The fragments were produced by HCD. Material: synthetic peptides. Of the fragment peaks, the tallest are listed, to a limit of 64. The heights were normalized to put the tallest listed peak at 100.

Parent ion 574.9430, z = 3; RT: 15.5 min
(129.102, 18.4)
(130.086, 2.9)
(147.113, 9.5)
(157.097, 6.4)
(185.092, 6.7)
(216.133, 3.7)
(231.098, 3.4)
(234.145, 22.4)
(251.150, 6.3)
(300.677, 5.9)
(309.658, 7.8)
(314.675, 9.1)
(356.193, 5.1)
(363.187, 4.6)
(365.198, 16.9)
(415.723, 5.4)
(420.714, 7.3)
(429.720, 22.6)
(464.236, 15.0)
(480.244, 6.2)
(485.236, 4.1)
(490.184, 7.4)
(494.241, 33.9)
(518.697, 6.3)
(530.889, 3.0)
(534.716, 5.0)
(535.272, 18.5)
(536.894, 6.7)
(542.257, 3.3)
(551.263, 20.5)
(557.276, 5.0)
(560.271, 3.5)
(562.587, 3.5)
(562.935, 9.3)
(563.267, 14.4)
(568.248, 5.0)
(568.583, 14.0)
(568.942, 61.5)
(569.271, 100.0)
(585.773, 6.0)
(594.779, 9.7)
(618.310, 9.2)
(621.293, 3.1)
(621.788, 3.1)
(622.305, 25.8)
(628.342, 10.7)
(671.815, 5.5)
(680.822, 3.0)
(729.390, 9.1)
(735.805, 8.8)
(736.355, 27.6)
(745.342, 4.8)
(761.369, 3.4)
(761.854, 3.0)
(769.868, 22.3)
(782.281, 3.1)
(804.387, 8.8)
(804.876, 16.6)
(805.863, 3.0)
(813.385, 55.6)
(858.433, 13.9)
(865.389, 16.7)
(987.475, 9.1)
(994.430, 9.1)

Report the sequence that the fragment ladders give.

Precursor neutral mass is 1721.807 Da (m/z 574.9430, charge state 3+).

y series, read from the C-terminus, beginning at water plus a proton (19.018):
y1 147.113: +128.095 = K
y2 234.145: +87.032 = S
y3 363.187: +129.042 = E
y4 464.236: +101.049 = T
y5 535.272: +71.036 = A
y6 622.305: +87.033 = S
y7 736.355: +114.050 = N
y8 865.389: +129.034 = E
y9 994.430: +129.041 = E
From the final y ion to the whole peptide (MH+): 728.38 = an unread stretch

The b ladder begins at 1.007 (a proton) and is read from the N-terminus:
b2 185.092: +184.085 = a mass that would fit P + S
b ion 628.342: +443.250 = an unread stretch
b ion 729.390: +101.048 = T
b ion 858.433: +129.043 = E
b ion 987.475: +129.042 = E

Putting the steps together: {184.085}{443.250}TEENSATESK. This is not a full sequence.

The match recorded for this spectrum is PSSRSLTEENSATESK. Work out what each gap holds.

Gap 184.085 -> PS (184.085)
Gap 443.250 -> SRSL (443.249)
Total: 1721.807 Da calculated, 1721.807 Da from the precursor.

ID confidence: 99%
Peaks accounted for:
129.102: y1-H2O
130.086: y1-NH3
147.113: y1
157.097: a2
185.092: b2
216.133: y2-H2O
231.098: int(TE)
234.145: y2
314.675: b6²⁺
356.193: b7-H2O²⁺
363.187: y3
365.198: b7²⁺
420.714: b8-H2O²⁺
429.720: b8²⁺
464.236: y4
485.236: b9-H2O²⁺
494.241: b9²⁺
535.272: y5
542.257: b10-H2O²⁺
551.263: b10²⁺
568.942: prec-H2O³⁺
569.271: prec-NH3³⁺
585.773: b11-H2O²⁺
594.779: b11²⁺
621.293: b12-H2O²⁺
621.788: b12-NH3²⁺
622.305: y6
628.342: b6
671.815: b13-H2O²⁺
680.822: b13²⁺
729.390: b7
736.355: y7
745.342: b14²⁺
769.868: y14²⁺
804.387: y15-H2O²⁺
804.876: y15-NH3²⁺
813.385: y15²⁺
858.433: b8
865.389: y8
987.475: b9
994.430: y9